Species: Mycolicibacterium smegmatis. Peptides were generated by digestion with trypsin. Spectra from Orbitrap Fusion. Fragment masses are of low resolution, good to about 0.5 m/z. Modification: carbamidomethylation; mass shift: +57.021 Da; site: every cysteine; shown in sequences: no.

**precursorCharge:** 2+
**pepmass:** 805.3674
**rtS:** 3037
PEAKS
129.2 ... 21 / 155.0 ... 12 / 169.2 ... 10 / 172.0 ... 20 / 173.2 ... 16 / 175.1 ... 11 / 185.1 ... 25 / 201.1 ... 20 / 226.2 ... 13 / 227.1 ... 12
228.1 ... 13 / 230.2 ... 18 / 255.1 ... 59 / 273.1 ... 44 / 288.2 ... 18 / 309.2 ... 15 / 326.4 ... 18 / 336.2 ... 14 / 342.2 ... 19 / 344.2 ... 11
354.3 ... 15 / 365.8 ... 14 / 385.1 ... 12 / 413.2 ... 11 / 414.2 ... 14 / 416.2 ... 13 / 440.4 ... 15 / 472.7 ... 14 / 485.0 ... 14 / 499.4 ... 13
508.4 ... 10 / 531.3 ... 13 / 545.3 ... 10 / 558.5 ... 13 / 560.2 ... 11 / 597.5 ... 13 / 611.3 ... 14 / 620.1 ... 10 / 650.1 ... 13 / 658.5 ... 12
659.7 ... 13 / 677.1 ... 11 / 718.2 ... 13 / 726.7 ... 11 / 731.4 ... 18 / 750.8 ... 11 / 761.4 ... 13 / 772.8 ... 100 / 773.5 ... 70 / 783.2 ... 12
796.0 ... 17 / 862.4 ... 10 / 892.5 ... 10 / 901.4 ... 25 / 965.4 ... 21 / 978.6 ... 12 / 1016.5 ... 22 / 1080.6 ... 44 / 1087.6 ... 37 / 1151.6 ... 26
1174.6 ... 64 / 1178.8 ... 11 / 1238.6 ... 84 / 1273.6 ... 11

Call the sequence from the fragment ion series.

From precursor m/z 805.3674 and charge 2+, the neutral mass comes to 1608.720 Da.

With water plus a proton (19.018) as the starting point, the y ladder from the C-terminus reads:
y1 175.1: +156.1 = R
y2 288.2: +113.1 = L/I
y3 416.2: +128.0 = K/Q
y4 545.3: +129.1 = E
y5 731.4: +186.1 = W
y7 965.4: +234.0 = a gap that may be A + Y, or F + S, or H + P, or M(+15.99) + S (this step gives no order)
y8 1080.6: +115.2 = D
y9 1151.6: +71.0 = A
y10 1238.6: +87.0 = S
Spacing between the final y ion and MH+: 371.1 = a gap that this step does not resolve

The b-ion series, read from the N-terminus, with a start of 1.007 (one proton):
b2 172.0: +171.0 = a gap that may be G + N (this step gives no order)
b3 273.1: +101.1 = T

Joining the ladders at b 273.1 and y 1238.6: 99.0 = V

These steps get as far as <gap 171.0>TVSAD<gap 234.0>WE(K/Q)LR, leaving the gaps open. Leu and Ile weigh the same, so both are written L.

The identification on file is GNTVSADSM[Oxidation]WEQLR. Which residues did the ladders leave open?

171.0: GN, 171.064 by calculation
234.0: SM[Oxidation], 234.067 by calculation
Its calculated mass is 1608.720 Da, and the precursor gives 1608.720.

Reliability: 99%
Fragment ions: 155.0: b2-17 | 172.0: b2 | 175.1: y1 | 255.1: b3-18 | 273.1: b3 | 288.2: y2 | 344.2: a4 | 354.3: b4-18 | 416.2: y3 | 545.3: y4 | 731.4: y5 | 862.4: b9-17 | 965.4: y7 | 1080.6: y8 | 1151.6: y9 | 1238.6: y10